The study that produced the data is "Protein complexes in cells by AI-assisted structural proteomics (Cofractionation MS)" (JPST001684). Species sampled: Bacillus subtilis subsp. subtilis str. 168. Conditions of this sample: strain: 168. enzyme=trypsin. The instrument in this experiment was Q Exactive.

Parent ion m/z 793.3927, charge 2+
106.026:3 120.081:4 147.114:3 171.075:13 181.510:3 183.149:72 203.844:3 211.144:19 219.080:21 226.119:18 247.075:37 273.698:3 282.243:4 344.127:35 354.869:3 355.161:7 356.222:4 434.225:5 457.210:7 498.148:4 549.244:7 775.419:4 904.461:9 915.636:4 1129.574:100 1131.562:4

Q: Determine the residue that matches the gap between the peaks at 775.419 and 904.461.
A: The spacing of 129.042 matches glutamate (E), whose residue mass is 129.043.

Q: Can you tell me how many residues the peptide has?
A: Its length is 14 residues.

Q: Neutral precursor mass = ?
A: Using (m/z − 1.00728) × 2, the mass is 1584.771 Da.

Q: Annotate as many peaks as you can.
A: y1 +K at 147.114; y4 +ASE at 434.225; y7 +LID at 775.419; y8 +E at 904.461; y10 +PQ at 1129.574; b2 +DM at 247.075; b3 +P at 344.127; b4 +I at 457.210; a2 at 219.080; PI-CO internal at 183.149; PI internal at 211.144; PQ internal at 226.119; PQE internal at 355.161

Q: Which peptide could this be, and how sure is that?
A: DMPIPQELIDASEK (high, 99%)

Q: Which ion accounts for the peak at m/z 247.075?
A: m/z 247.075 corresponds to b2, i.e. the first 2 residues (DM), charge 1+.

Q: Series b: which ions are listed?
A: b2, b3 and b4.